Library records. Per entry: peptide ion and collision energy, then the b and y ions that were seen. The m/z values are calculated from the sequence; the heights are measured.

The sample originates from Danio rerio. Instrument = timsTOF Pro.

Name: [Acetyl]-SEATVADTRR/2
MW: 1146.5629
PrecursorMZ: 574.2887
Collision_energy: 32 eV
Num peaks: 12
259.092 47 b2
330.130 87 b3
431.177 62 b4
432.268 100 y3
530.246 62 b5
547.295 33 y4
601.283 43 b6
618.332 45 y5
717.400 43 y6
818.448 73 y7
889.485 38 y8
973.458 78 b9

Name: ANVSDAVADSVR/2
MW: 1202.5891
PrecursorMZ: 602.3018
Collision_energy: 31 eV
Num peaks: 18
274.187 18 y2
285.156 52 b3
361.219 44 y3
372.188 22 b4
476.246 22 y4
487.215 23 b5
547.283 64 y5
558.252 15 b6
646.352 100 y6
657.320 21 b7
717.389 64 y7
728.357 13 b8
832.416 62 y8
843.384 21 b9
919.448 43 y9
1018.516 28 y10
1029.485 5 b11
1132.559 19 y11

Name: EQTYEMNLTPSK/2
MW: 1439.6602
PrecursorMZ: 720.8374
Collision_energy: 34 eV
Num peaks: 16
234.145 18 y2
258.108 24 b2
331.198 100 y3
359.156 12 b3
432.245 94 y4
522.219 12 b4
545.329 34 y5
651.262 13 b5
659.372 48 y6
790.413 50 y7
896.345 3 b7
919.455 78 y8
1009.430 12 b8
1082.519 33 y9
1110.477 4 b9
1183.566 30 y10